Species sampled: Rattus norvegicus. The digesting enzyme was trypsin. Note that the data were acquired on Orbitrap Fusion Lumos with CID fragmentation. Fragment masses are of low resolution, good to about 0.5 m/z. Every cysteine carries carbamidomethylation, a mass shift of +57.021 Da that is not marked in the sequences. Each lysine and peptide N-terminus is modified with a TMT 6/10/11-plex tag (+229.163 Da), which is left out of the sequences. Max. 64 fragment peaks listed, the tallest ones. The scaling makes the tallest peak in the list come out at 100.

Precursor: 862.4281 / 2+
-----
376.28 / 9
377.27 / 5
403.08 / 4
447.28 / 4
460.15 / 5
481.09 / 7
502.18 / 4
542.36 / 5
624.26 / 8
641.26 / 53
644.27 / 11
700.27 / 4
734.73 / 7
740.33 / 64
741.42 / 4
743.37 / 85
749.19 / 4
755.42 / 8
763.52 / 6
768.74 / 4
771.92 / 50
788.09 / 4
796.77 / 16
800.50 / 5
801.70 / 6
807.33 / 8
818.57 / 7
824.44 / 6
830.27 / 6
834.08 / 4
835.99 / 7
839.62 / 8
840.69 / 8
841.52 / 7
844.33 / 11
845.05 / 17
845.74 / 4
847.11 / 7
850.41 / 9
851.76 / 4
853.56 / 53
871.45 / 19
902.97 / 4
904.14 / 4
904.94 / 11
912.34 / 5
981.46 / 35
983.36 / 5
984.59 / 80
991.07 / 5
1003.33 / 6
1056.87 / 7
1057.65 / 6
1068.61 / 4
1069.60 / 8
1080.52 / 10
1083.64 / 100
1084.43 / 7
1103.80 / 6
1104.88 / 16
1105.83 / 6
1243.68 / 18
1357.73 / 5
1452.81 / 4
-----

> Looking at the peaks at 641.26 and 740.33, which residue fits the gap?
The step is 99.07; valine (V) has residue mass 99.07 and matches it.

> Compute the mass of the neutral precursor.
Neutral mass = 2 × (m/z − 1.00728) = 1722.842 Da.

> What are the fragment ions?
1083.64 is b(8), 743.37 is b(5), 984.59 is b(7), 740.33 is y(6), 641.26 is y(5), 853.56 is p-H2O++, 981.46 is y(8), 871.45 is b(6), 1243.68 is b(9), 644.27 is b(4), 1080.52 is y(9), 624.26 is y(5)-NH3, 481.09 is y(4), 1357.73 is b(10), 741.42 is y(6) isotope

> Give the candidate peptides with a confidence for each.
EGDIVQIVCNQGY 0.99

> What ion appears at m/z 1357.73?
The ion b(10) gives the peak at m/z 1357.73; it corresponds to the first 10 residues (EGDIVQIVCN), charge 1+.

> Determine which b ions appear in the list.
b4, b5, b6, b7, b8, b9 and b10.

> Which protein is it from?
Complement factor H-related 1 (Cfhr1, F7ESI5), residues 129 to 141 (not unique: other genes encoding it, 1).

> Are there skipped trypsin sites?
Count: 0.